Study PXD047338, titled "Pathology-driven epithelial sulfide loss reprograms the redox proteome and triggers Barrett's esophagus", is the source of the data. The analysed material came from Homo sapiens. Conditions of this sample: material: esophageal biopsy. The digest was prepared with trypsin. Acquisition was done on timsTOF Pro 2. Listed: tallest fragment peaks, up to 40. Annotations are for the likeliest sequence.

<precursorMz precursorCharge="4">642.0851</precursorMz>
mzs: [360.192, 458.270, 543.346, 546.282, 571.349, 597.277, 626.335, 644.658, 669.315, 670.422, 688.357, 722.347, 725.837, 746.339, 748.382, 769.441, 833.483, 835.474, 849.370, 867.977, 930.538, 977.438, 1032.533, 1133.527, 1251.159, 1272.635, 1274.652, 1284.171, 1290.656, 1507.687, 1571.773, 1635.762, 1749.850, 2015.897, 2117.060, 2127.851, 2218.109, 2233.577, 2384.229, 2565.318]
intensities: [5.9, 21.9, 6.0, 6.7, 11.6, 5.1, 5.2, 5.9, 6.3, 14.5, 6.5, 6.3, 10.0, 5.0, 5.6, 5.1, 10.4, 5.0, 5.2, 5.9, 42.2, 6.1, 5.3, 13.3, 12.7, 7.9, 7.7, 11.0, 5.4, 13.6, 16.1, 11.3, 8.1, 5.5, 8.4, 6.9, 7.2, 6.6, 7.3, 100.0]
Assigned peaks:
mz,ion
458.27,y4
571.35,y5
670.42,y6
833.48,y7
930.54,y8
688.36,y19+++
725.84,b13++
1507.69,b14
1272.64,b12-CH4SO
2565.32,parent
360.19,internal PYV
Possible peptides:
#1 KM[Oxidation]NLGVGAYRDDNGKPYVLPSVR (90%)
Mods: oxidation on M2
Formula: C112H181N33O34S
Monoisotopic mass: 2564.3169 Da
Precursor error: -2.2 ppm
Matched intensity: 54%
Backbone bonds with an ion: 8 of 22
Protein's organism: Homo sapiens
Residues whose order the peaks leave open: K1-L4, G5-N13, P20-R23